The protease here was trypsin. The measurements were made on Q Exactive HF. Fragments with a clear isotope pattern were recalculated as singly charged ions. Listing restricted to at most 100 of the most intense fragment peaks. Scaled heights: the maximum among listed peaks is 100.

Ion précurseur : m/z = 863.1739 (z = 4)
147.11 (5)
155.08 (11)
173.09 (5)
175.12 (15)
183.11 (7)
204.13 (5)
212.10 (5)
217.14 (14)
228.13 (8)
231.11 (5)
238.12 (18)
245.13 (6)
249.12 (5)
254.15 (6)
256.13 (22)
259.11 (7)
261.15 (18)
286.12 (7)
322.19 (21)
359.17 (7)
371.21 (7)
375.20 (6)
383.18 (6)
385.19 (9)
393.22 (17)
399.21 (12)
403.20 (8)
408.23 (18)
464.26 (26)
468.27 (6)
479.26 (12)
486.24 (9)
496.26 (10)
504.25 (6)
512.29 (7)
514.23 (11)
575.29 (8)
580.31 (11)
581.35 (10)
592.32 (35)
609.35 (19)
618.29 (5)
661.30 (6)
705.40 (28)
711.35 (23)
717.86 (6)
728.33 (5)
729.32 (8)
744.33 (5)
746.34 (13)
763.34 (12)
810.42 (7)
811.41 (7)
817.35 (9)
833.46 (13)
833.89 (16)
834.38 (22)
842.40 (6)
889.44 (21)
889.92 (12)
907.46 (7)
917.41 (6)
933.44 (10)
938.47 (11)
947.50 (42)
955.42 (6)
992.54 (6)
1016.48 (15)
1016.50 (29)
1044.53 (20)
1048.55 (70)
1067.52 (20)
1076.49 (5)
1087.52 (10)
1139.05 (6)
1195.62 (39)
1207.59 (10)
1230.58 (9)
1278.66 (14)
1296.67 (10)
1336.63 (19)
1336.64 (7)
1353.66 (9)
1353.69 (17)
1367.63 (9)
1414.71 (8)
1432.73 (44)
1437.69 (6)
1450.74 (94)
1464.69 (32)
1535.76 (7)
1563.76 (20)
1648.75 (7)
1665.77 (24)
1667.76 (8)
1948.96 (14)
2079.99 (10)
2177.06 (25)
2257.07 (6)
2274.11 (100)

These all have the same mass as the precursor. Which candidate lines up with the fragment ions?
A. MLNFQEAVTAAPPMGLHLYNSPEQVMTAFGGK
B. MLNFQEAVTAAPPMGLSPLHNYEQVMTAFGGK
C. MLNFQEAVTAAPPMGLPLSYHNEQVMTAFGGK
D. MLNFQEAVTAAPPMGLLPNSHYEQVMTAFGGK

MLNFQEAVTAAPPMGLLPNSHYEQVMTAFGGK, labeled D. Matched ions (b and y): 20 for A, 21 for B, 20 for C and 23 for D.

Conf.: 99%
Peak labels:
147.11  y1
204.13  y2
217.14  a2
245.13  b2
261.15  y3
286.12  internal-PMG
359.17  b3
375.20  internal-LNF
399.21  internal-PMGL
403.20  internal-VMTA
408.23  y4
479.26  y5
496.26  internal-PPMGL
512.29  internal-PMGLL
580.31  y6
609.35  internal-PPMGLL
711.35  y7
763.34  b6
810.42  y8
817.35  b7-NH3
834.38  b7
889.92  y16++
933.44  b8
938.47  y9
1016.48  b9-H2O
1067.52  y10
1087.52  b10-H2O
1230.58  y11
1353.66  b13-NH3
1367.63  y12
1648.75  y15-NH3
1665.77  y15
1948.96  y18
2079.99  y19
2177.06  y20
2257.07  y21-NH3
2274.11  y21